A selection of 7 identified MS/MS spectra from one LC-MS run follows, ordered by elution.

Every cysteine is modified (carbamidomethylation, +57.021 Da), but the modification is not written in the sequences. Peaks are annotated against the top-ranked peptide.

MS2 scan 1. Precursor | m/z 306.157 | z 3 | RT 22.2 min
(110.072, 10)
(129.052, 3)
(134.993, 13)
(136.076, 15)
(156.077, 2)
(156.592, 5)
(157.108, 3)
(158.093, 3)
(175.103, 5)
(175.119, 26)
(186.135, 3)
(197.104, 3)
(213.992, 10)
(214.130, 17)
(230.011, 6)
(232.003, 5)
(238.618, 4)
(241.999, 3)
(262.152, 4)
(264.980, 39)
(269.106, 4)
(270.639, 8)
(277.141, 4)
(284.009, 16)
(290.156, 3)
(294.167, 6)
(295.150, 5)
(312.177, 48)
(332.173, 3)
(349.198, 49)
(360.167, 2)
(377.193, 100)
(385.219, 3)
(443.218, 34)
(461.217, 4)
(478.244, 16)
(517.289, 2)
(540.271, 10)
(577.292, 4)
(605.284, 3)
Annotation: imm. H = 110.072 | imm. Y = 136.076 | y2^2+ = 156.592 | y1-18 = 157.108 | y1-17 = 158.093 | y1 = 175.119 | a2 = 186.135 | b2-17 = 197.104 | b2 = 214.130 | internal MH = 269.106 | y4^2+ = 270.639 | y2-18 = 294.167 | y2-17 = 295.150 | y2 = 312.177 | a3 = 349.198 | b3-17 = 360.167 | b3 = 377.193 | y3 = 443.218 | y4 = 540.271 | a5 = 577.292 | b5 = 605.284
Proposed sequence: RGYPMHR (prob. 99%)
PTMs: none
Share of listed intensity explained: 71%

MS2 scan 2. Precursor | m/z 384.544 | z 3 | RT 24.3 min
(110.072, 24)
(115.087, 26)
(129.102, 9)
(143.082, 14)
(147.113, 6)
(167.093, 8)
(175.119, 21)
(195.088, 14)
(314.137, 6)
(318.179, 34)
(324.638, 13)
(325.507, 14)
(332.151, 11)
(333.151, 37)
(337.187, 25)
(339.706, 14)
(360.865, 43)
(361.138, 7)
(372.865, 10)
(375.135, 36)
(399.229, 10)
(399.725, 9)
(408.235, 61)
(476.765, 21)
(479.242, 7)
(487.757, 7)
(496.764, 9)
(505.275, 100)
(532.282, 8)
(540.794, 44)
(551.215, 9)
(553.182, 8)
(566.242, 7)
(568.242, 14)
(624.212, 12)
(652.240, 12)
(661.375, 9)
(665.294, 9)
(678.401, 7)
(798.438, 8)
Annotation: imm. H = 110.072 | a2 = 115.087 | b2 = 143.082 | internal GH-28 = 167.093 | y1 = 175.119 | internal GH = 195.088 | y7^3+ = 318.179 | y8^3+ = 337.187 | y5^2+ = 339.706 | y9^3+ = 360.865 | y6-18^2+ = 399.229 | y6-17^2+ = 399.725 | y6^2+ = 408.235 | y7^2+ = 476.765 | y8-17^2+ = 496.764 | y8^2+ = 505.275 | y9-17^2+ = 532.282 | y9^2+ = 540.794 | y5-17 = 661.375 | y5 = 678.401 | y6-17 = 798.438
Proposed sequence: AAGHHSLFRR (prob. 99%)
PTMs: none
Share of listed intensity explained: 68%

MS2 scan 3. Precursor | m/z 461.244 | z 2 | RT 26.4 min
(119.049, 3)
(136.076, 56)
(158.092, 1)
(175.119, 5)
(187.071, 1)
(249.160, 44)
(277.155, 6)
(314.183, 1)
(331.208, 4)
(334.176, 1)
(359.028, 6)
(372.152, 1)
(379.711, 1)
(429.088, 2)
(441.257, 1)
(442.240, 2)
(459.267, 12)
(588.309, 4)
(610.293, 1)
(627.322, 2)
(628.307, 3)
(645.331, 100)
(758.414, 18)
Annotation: imm. Y = 136.076 | y1-17 = 158.092 | y1 = 175.119 | internal GE = 187.071 | a2 = 249.160 | b2 = 277.155 | y3-17 = 314.183 | y3 = 331.208 | b3 = 334.176 | internal GEQG = 372.152 | y7^2+ = 379.711 | y4-18 = 441.257 | y4-17 = 442.240 | y4 = 459.267 | y5 = 588.309 | y6-18 = 627.322 | y6-17 = 628.307 | y6 = 645.331 | y7 = 758.414
Proposed sequence: YLGEQGVR (prob. 99%)
PTMs: none
Share of listed intensity explained: 96%

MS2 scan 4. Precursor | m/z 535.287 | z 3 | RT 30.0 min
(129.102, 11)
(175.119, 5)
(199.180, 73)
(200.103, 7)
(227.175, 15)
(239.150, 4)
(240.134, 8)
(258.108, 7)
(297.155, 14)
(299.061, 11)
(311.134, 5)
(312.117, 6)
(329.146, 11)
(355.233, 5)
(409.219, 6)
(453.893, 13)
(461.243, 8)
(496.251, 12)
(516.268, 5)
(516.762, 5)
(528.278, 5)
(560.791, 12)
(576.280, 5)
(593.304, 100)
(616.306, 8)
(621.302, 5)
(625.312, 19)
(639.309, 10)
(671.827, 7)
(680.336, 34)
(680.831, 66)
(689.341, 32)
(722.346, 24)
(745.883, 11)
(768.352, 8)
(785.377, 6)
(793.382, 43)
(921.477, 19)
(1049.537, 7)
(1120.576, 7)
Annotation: y1 = 175.119 | a2 = 199.180 | internal AQ = 200.103 | b2 = 227.175 | internal QE = 258.108 | y5^2+ = 297.155 | internal QEA-18 = 311.134 | internal QEA = 329.146 | b3 = 355.233 | y3 = 409.219 | y8^2+ = 461.243 | y4 = 496.251 | y9-18^2+ = 516.268 | y9-17^2+ = 516.762 | y10^2+ = 560.791 | y5-17 = 576.280 | y5 = 593.304 | y11-18^2+ = 616.306 | y11^2+ = 625.312 | y12-18^2+ = 680.336 | y12-17^2+ = 680.831 | y12^2+ = 689.341 | y6 = 722.346 | y13^2+ = 745.883 | y7 = 793.382 | y8 = 921.477 | y9 = 1049.537 | y10 = 1120.576
Proposed sequence: LIQEAQKAEPSSFR (prob. 99%)
PTMs: none
Share of listed intensity explained: 86%

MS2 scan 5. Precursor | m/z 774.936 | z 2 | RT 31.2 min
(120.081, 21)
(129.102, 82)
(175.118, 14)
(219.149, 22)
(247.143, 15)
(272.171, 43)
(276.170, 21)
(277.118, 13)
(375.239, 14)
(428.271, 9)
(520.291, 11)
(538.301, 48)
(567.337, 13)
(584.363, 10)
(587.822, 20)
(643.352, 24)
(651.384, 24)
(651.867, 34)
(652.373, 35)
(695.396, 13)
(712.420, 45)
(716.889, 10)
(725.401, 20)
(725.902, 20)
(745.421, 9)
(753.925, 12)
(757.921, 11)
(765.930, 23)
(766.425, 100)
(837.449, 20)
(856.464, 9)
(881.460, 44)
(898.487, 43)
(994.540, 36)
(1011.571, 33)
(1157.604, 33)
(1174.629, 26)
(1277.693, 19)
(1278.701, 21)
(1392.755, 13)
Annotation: imm. F = 120.081 | y1 = 175.118 | a2 = 219.149 | b2 = 247.143 | y2 = 272.171 | internal FK = 276.170 | b3 = 375.239 | y3 = 428.271 | b4-18 = 520.291 | b4 = 538.301 | y5-17 = 567.337 | y5 = 584.363 | y10^2+ = 587.822 | y11-17^2+ = 643.352 | b5 = 651.384 | y11^2+ = 651.867 | y11^2+ isotope = 652.373 | y6-17 = 695.396 | y6 = 712.420 | y12-17^2+ = 716.889 | y12^2+ = 725.401 | y12^2+ isotope = 725.902 | parent-18^2+ = 765.930 | parent-17^2+ = 766.425 | b7 = 837.449 | y8-17 = 881.460 | y8 = 898.487 | y9-17 = 994.540 | y9 = 1011.571 | y10-17 = 1157.604 | y10 = 1174.629 | b11 = 1277.693 | b11 isotope = 1278.701
Proposed sequence: VFKYLGEQGVRPR (prob. 99%)
PTMs: none
Share of listed intensity explained: 86%

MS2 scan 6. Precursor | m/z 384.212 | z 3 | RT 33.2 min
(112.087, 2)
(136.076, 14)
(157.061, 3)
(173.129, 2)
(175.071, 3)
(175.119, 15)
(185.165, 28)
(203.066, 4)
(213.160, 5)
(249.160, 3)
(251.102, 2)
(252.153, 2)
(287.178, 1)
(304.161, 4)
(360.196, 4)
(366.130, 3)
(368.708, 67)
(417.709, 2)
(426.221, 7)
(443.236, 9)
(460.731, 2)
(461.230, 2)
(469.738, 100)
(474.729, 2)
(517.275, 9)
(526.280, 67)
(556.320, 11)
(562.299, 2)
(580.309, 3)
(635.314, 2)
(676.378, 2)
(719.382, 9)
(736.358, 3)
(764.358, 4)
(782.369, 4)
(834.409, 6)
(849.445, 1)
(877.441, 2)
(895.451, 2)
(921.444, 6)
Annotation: imm. R-17 = 112.087 | imm. Y = 136.076 | internal SD-28 = 175.071 | y1 = 175.119 | a2 = 185.165 | internal SD = 203.066 | b2 = 213.160 | y4^2+ = 287.178 | y2 = 304.161 | y5-17^2+ = 360.196 | internal SDY = 366.130 | y5^2+ = 368.708 | y6-17^2+ = 417.709 | y6^2+ = 426.221 | y3-17 = 443.236 | y7-18^2+ = 460.731 | y7-17^2+ = 461.230 | y7^2+ = 469.738 | y8-18^2+ = 517.275 | y8^2+ = 526.280 | y4-17 = 556.320 | internal YLRE = 562.299 | y5-17 = 719.382 | y6-17 = 834.409 | y7-17 = 921.444
Proposed sequence: VLSDYLRER (prob. 99%)
PTMs: none
Share of listed intensity explained: 91%

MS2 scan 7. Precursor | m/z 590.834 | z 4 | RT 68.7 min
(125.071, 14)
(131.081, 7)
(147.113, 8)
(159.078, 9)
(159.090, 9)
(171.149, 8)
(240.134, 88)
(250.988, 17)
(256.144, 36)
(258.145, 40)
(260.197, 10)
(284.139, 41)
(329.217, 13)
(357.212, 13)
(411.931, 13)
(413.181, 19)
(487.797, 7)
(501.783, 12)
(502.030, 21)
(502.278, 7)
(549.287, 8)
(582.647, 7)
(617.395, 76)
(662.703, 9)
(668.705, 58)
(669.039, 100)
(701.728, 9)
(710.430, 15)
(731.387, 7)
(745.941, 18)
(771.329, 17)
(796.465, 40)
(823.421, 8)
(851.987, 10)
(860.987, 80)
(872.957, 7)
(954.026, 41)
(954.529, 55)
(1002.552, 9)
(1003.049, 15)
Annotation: a2 = 131.081 | y1 = 147.113 | b2 = 159.078 | imm. W = 159.090 | b3-18 = 240.134 | internal PW-28 = 256.144 | b3 = 258.145 | y2 = 260.197 | internal PW = 284.139 | a4 = 329.217 | b4 = 357.212 | y10^3+ = 411.931 | internal PWE = 413.181 | b16^3+ = 582.647 | y10^2+ = 617.395 | y17^3+ = 668.705 | y17^3+ isotope = 669.039 | y18^3+ = 701.728 | y12^2+ = 710.430 | y13^2+ = 745.941 | y14^2+ = 796.465 | y15-18^2+ = 851.987 | y15^2+ = 860.987 | y16^2+ = 954.026 | y16^2+ isotope = 954.529 | y17^2+ = 1002.552 | y17^2+ isotope = 1003.049
Proposed sequence: ASVVPWETAADVRLHLQQVLK (prob. 99%)
PTMs: none
Share of listed intensity explained: 86%

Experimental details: Organism(s): Homo sapiens. Protease for the digest: trypsin. Fragmented using HCD.